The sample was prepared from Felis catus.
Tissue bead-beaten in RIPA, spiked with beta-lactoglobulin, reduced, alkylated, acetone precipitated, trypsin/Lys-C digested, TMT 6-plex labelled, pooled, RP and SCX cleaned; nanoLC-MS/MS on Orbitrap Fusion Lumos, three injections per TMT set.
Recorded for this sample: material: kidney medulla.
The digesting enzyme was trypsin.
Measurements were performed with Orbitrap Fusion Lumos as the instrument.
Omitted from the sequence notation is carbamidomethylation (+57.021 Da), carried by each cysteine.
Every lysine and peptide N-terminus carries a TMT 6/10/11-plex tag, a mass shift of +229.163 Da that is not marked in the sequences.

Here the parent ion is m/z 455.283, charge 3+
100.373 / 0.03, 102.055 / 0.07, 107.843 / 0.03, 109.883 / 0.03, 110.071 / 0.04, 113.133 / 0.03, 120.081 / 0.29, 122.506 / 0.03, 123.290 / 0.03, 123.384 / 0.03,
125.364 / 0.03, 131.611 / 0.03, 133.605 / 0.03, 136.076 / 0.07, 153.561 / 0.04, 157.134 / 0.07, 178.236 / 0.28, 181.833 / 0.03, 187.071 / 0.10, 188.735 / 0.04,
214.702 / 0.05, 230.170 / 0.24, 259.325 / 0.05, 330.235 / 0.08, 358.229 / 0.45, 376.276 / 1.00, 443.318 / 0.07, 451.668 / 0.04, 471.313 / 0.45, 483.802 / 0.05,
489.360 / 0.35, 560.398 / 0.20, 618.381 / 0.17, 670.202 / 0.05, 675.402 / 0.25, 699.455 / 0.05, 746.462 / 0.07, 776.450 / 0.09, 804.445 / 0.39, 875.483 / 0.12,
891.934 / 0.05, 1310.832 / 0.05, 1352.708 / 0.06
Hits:
  QIFGEAIK: 0.99
Mods: only the fixed ones
Calculated monoisotopic mass: 1362.8277 Da
Bonds covered: 7 of 7
Stretches of unproven order: none
Peak identities:
100.373 / 0.03 [unassigned], 102.055 / 0.07 [imm E], 107.843 / 0.03 [unassigned], 109.883 / 0.03 [unassigned], 110.071 / 0.04 [unassigned], 113.133 / 0.03 [unassigned], 120.081 / 0.29 [imm F], 122.506 / 0.03 [unassigned], 123.290 / 0.03 [unassigned], 123.384 / 0.03 [unassigned],
125.364 / 0.03 [unassigned], 131.611 / 0.03 [unassigned], 133.605 / 0.03 [unassigned], 136.076 / 0.07 [unassigned], 153.561 / 0.04 [unassigned], 157.134 / 0.07 [unassigned], 178.236 / 0.28 [unassigned], 181.833 / 0.03 [unassigned], 187.071 / 0.10 [internal GE], 188.735 / 0.04 [unassigned],
214.702 / 0.05 [unassigned], 230.170 / 0.24 [whole tag], 259.325 / 0.05 [unassigned], 330.235 / 0.08 [a1], 358.229 / 0.45 [b1], 376.276 / 1.00 [y1], 443.318 / 0.07 [a2], 451.668 / 0.04 [unassigned], 471.313 / 0.45 [b2], 483.802 / 0.05 [unassigned],
489.360 / 0.35 [y2], 560.398 / 0.20 [y3], 618.381 / 0.17 [b3], 670.202 / 0.05 [unassigned], 675.402 / 0.25 [b4], 699.455 / 0.05 [unassigned], 746.462 / 0.07 [y5], 776.450 / 0.09 [a5], 804.445 / 0.39 [b5], 875.483 / 0.12 [b6],
891.934 / 0.05 [unassigned], 1310.832 / 0.05 [unassigned], 1352.708 / 0.06 [unassigned]